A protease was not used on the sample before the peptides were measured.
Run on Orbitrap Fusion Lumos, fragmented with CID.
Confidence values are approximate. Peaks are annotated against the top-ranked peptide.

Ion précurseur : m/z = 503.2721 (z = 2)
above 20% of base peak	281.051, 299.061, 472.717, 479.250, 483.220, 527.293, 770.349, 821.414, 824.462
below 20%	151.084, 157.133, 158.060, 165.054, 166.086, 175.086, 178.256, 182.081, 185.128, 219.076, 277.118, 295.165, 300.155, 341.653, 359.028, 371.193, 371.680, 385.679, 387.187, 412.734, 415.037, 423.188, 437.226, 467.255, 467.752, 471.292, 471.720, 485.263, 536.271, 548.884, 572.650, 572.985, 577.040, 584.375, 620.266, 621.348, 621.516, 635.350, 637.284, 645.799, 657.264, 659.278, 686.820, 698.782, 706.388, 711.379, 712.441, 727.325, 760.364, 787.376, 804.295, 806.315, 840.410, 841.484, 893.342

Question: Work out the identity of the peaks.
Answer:
182.081 → y1
295.165 → y2
479.250 → y4
635.350 → y5
706.388 → y6
821.414 → y7
467.752 → y8(2+)
185.128 → b2
300.155 → b3
371.193 → b4
527.293 → b5
711.379 → b7
824.462 → b8
412.734 → b8(2+)
157.133 → a2

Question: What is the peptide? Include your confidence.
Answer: ALDARPSLY, 0.99

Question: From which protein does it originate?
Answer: Cadherin-5 (CDH5, P33151), residues 677 to 685.

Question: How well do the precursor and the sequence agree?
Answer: Referenced to the computed m/z of 503.2718, the error is +0.5 ppm.